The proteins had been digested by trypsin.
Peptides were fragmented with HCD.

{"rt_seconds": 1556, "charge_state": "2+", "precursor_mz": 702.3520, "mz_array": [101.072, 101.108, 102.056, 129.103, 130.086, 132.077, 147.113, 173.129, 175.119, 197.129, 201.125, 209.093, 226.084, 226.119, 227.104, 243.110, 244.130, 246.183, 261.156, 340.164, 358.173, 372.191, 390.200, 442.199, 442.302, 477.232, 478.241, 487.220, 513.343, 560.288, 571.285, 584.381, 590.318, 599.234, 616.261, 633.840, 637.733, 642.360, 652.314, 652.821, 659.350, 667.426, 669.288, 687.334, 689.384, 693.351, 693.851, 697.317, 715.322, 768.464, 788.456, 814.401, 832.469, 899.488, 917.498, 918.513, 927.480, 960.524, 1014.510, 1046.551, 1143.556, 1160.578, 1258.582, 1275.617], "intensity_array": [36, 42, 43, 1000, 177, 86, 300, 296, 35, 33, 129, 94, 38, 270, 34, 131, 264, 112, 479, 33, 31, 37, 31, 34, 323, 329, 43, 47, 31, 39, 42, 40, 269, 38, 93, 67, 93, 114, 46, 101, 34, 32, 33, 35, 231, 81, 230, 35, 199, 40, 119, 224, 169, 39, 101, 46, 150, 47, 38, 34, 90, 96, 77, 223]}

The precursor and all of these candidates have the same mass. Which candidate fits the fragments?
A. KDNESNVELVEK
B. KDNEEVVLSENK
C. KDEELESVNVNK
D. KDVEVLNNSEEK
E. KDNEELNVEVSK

B: KDNEEVVLSENK. Ion types: b and y; matched: 8 for A, 20 for B, 6 for C, 4 for D and 10 for E.

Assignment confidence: fairly high
Peaks accounted for:
147.113	y1
261.156	y2
390.200	y3
477.232	y4
590.318	y5
689.384	y6
788.456	y7
917.498	y8
1046.551	y9
1160.578	y10
1275.617	y11
244.130	b2
358.173	b3
487.220	b4
616.261	b5
715.322	b6
814.401	b7
927.480	b8
1014.510	b9
1143.556	b10
129.103	y1-H2O
130.086	y1-NH3
372.191	y3-H2O
899.488	y8-H2O
1258.582	y11-NH3
226.119	b2-H2O
227.104	b2-NH3
340.164	b3-H2O
599.234	b5-NH3
697.317	b6-H2O
101.108	a1
687.334	a6
693.351	p-H2O++
693.851	p-NH3++
173.129	LS-CO internal
201.125	LS internal
102.056	Imm-E